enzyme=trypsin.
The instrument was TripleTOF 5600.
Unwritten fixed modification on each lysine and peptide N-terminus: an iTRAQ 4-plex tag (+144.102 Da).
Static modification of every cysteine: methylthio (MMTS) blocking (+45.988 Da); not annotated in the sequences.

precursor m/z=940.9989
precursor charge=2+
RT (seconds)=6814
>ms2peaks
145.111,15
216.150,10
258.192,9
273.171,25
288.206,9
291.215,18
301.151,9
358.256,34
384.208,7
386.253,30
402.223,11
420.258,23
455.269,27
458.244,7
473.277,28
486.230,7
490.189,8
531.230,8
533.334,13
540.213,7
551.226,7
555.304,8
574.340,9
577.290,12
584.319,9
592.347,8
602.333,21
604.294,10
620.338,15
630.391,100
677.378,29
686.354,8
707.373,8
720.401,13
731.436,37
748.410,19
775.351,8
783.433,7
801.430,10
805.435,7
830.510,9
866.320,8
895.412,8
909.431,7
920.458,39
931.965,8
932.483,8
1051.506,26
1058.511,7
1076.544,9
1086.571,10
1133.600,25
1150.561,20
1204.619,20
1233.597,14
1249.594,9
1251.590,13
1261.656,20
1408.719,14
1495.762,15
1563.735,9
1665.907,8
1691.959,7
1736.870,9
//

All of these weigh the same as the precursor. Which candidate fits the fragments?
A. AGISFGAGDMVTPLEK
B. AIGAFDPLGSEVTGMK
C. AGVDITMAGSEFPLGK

Candidate A.

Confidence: confident
Ions assigned: 630.391: y4, 920.458: b9, 731.436: y5, 358.256: a3, 386.253: b3, 677.378: b6, 473.277: b4, 455.269: b4-H2O, 1051.506: b10, 273.171: b2, 1133.600: y9, 420.258: y2, 602.333: b5-H2O, 1261.656: y11, 1204.619: y10, 1150.561: b11, 748.410: b7, 291.215: y1, 145.111: whole tag, 1495.762: y13, 1408.719: y12, 1233.597: b12-H2O, 533.334: y3, 216.150: b1, 830.510: y6, 932.483: precursor-NH3++, 805.435: b8